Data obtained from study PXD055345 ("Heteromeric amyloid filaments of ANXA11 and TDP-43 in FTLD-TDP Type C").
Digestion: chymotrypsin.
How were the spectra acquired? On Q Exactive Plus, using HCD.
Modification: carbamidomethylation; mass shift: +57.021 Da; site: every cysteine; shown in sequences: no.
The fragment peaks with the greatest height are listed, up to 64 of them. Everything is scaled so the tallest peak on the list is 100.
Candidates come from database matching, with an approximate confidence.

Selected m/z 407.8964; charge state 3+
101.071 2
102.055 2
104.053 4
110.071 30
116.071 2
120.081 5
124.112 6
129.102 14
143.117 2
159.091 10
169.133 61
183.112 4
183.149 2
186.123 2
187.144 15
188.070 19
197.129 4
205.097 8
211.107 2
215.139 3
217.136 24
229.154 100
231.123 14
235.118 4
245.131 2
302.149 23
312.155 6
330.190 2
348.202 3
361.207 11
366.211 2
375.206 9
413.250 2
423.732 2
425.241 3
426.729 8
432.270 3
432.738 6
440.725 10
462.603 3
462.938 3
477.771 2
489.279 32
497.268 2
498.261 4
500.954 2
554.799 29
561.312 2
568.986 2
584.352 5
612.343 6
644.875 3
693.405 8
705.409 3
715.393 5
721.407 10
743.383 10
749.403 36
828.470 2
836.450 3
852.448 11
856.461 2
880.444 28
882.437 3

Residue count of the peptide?
It has 11 residues.

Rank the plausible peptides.
LMGERLGVHPL 99%

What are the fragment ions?
229.154 y2
489.279 y9++
110.071 immonium H
554.799 y10++
217.136 a2
302.149 b3
104.053 immonium M
348.202 y3-H2O
245.131 b2
856.461 b8
828.470 a8
366.211 y3
497.268 b9++
102.055 immonium E